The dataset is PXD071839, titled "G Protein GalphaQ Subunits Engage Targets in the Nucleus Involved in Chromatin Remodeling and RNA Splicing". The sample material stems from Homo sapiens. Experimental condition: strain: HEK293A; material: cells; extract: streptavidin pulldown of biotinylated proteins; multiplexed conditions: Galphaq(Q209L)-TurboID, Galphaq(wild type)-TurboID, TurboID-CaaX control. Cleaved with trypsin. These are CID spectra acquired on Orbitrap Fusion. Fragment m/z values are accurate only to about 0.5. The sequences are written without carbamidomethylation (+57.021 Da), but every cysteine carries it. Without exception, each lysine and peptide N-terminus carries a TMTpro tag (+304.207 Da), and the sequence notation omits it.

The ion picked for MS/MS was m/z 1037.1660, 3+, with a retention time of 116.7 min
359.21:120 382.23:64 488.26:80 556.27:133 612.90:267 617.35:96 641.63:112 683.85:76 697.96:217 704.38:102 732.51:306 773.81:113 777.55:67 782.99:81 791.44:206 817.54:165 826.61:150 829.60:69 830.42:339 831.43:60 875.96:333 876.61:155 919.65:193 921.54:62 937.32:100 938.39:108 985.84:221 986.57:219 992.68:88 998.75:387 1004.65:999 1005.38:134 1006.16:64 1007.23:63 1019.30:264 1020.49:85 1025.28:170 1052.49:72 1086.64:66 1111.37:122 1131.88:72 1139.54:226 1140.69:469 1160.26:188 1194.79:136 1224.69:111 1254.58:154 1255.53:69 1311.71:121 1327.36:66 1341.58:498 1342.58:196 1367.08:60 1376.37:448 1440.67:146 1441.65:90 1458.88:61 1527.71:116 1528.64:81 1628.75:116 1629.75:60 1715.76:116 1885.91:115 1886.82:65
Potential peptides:
#1 RS(ph)SDPALIGLSTSVSDSNFSSEEPSR (50%)
#2 RSS(ph)DPALIGLSTSVSDSNFSSEEPSR (30%)
#3 anything else (20%)
The doubt is over which residue is modified.
Precursor neutral mass: 3108.476 Da
Assignments (first sequence): 359.21 [y3]; 488.26 [y4]; 556.27 [b7(2+)]; 612.90 [b8(2+)]; 617.35 [y5]; 641.63 [b9(2+)]; 697.96 [b10(2+)]; 704.38 [y6]; 732.51 [b4-H3PO4]; 791.44 [y7]; 826.61 [b13-H2O(2+)]; 829.60 [b5-H3PO4]; 830.42 [b4]; 831.43 [b4 13C]; 875.96 [b14-H2O(2+)]; 919.65 [b15-H2O(2+)]; 921.54 [y8-NH3]; 937.32 [b16-H3PO4(2+)]; 938.39 [y8]; 985.84 [b16(2+)]; 1004.65 [precursor-H3PO4(3+)]; 1052.49 [y9]; 1086.64 [b18(2+)]; 1111.37 [b19-H3PO4(2+)]; 1139.54 [y10]; 1140.69 [y22(2+)]; 1160.26 [b19(2+)]; 1194.79 [b20-H2O(2+)]; 1224.69 [b8]; 1254.58 [y11]; 1255.53 [y11 13C]; 1311.71 [b22(2+)]; 1327.36 [b23-H3PO4(2+)]; 1341.58 [y12]; 1342.58 [y12 13C]; 1367.08 [b23-H2O(2+)]; 1376.37 [b23(2+)]; 1440.67 [y13]; 1441.65 [y13 13C]; 1527.71 [y14]; 1528.64 [y14 13C]; 1628.75 [y15]; 1629.75 [y15 13C]; 1715.76 [y16]; 1885.91 [y18]; 1886.82 [y18 13C]